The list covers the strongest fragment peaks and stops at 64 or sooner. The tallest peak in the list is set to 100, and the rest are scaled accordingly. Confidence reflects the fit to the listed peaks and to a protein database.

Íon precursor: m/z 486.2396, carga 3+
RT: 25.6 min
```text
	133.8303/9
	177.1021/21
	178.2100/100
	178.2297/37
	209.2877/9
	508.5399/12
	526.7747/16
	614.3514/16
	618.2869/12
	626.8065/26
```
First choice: GFAEHGK[GG]QQQGR
ID confidence: about even
Neutral mass: 1455.697 Da
Labelled peaks: {"y8^2": 526.7747, "y10^2": 626.8065, "y10-NH3^2": 618.2869, "a2": 177.1021}

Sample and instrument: This one is from Homo sapiens. The sample: strain: HEK293T; material: cells; extract: K-ε-GG ubiquitin remnant peptide enrichment. The sample was digested using trypsin. Run on Orbitrap Fusion Lumos, fragmented with HCD.